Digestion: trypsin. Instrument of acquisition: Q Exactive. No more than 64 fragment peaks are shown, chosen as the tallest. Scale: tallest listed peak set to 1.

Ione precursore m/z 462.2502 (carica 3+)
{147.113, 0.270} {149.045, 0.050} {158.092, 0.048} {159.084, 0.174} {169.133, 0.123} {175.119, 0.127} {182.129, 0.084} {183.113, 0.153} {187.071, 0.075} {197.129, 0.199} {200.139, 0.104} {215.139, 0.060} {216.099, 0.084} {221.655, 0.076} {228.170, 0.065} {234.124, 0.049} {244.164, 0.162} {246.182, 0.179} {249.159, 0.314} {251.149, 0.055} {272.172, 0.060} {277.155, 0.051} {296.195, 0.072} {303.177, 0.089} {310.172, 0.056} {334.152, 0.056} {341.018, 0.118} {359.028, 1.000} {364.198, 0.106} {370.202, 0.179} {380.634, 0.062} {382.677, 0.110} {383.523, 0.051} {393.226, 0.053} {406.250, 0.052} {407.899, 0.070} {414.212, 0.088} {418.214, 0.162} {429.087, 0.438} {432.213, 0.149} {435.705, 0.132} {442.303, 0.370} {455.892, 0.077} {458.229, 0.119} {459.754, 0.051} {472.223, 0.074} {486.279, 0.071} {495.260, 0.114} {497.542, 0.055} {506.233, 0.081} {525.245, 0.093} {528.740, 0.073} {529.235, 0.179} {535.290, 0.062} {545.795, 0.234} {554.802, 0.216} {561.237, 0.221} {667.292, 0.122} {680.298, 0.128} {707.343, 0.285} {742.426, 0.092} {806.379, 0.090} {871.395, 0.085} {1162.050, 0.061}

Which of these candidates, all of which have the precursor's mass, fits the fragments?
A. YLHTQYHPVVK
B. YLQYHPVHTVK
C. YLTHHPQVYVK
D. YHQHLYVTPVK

Final answer: A, YLHTQYHPVVK. Match counts for b and y ions: 10 for A, 4 for B, 4 for C and 2 for D.

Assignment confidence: 99%
What each peak is: 442.303 = y4, 249.159 = a2, 147.113 = y1, 545.795 = y9-H2O²⁺, 554.802 = y9²⁺, 246.182 = y2, 370.202 = y9³⁺, 742.426 = y6, 806.379 = b6, 414.212 = b3, 221.655 = y4²⁺, 472.223 = b7²⁺, 296.195 = int. PVV, 407.899 = y10³⁺, 228.170 = y2-H2O, 277.155 = b2